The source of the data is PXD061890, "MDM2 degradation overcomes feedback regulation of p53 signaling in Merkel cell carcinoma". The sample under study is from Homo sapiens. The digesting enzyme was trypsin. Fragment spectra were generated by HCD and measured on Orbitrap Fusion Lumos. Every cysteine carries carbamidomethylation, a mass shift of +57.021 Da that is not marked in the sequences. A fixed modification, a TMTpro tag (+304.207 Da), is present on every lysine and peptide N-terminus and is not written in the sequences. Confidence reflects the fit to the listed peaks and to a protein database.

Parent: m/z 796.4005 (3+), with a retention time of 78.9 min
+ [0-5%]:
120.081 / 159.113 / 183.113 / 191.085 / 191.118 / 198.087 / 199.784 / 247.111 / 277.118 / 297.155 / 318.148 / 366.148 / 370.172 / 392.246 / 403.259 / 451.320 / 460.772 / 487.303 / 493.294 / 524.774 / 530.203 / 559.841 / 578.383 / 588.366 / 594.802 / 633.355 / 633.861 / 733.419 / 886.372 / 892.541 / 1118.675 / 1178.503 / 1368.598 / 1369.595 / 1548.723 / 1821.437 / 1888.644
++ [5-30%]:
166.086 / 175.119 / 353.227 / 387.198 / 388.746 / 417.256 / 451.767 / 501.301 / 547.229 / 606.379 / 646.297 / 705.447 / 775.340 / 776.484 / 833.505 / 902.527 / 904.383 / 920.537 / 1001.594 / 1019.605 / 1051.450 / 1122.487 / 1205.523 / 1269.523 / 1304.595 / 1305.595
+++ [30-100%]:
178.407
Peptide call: STLVAGSVVM[Oxidation]AFEEVCPDR - near certain
Modified residues: oxidation on M10
Chemical formula: C96[13C]7H168N24[15N]2O34S2
Monoisotopic mass: 2386.1833 Da
Precursor error: -1.5 ppm
Explained intensity: 60%
Backbone bonds with an ion: 17 of 18
Protein: AP-3 complex subunit beta-1 (AP3B1, O00203)
Stretches of unproven order: P17-D18
Annotated peaks: 120.08 = imm(F), 175.12 = y1, 247.11 = VM[Oxidation] internal, 277.12 = FE internal, 318.15 = VM[Oxidation]A internal, 366.15 = M[Oxidation]AF internal, 370.17 = y3-17, 387.20 = y3, 392.25 = b1, 493.29 = b2, 530.20 = y4-17, 547.23 = y4, 578.38 = a3, 588.37 = b3-18, 606.38 = b3, 646.30 = y5, 705.45 = b4, 775.34 = y6, 776.48 = b5, 833.51 = b6, 886.37 = y7-18, 892.54 = a7, 902.53 = b7-18, 904.38 = y7, 920.54 = b7, 1001.59 = b8-18, 1019.61 = b8, 1051.45 = y8, 1118.68 = b9, 1122.49 = y9, 1205.52 = y10-64, 1269.52 = y10, 1304.60 = y11-64, 1305.60 = y11-64+i, 1368.60 = y11, 1369.60 = y11+i